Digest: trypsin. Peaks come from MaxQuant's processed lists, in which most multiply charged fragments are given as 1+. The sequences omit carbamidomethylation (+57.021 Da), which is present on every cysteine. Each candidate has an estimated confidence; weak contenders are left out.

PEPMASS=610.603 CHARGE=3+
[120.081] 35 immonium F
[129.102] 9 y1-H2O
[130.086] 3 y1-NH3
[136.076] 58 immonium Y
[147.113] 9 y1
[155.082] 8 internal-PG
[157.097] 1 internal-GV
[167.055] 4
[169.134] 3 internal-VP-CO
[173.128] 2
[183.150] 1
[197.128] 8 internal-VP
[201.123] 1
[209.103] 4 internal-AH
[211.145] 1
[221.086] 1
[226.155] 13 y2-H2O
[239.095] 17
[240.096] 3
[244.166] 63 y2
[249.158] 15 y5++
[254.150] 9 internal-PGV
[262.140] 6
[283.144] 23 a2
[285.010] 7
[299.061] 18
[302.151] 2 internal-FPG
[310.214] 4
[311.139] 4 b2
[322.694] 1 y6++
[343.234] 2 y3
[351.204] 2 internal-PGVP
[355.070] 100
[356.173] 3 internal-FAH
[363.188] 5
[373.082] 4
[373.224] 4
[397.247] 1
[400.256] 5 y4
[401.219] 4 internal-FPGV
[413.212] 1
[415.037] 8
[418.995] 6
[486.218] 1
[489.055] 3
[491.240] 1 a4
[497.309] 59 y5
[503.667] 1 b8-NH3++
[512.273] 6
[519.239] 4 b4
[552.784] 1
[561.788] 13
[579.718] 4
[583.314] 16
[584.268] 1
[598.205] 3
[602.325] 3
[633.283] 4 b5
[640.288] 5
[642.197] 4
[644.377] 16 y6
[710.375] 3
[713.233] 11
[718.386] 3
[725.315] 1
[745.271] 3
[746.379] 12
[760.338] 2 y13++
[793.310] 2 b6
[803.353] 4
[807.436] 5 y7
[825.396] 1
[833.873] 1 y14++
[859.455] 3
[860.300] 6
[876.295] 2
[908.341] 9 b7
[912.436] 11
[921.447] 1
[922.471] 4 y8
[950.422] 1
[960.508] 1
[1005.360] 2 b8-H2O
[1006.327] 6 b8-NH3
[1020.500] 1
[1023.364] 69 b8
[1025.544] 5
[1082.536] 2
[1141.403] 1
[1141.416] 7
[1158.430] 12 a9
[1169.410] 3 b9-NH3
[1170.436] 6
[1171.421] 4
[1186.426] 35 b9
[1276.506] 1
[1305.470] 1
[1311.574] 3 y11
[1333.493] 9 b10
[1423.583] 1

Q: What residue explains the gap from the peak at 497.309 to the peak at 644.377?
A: The step is 147.068; phenylalanine (F) has residue mass 147.068 and matches it.

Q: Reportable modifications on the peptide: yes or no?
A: No.

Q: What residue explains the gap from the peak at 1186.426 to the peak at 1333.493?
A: That is a gap of 147.067, so it matches phenylalanine (F) (residue mass 147.068).

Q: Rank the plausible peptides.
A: YFAHNCDDYFPGVPK (99%)

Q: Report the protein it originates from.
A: SFRICE_023162 (SFRICE_023162, A0A2H1VGF8, Spodoptera frugiperda), residues 205 to 219; the same sequence is also encoded elsewhere (other genes: 2).

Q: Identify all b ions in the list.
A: b2, b4, b5, b6, b7, b8, b9 and b10.

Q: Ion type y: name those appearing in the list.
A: y1, y2, y3, y4, y5, y6, y7, y8, y11, y13 and y14.

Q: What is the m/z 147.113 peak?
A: That's y1 at m/z 147.113, in other words the last residue (K), charge 1+.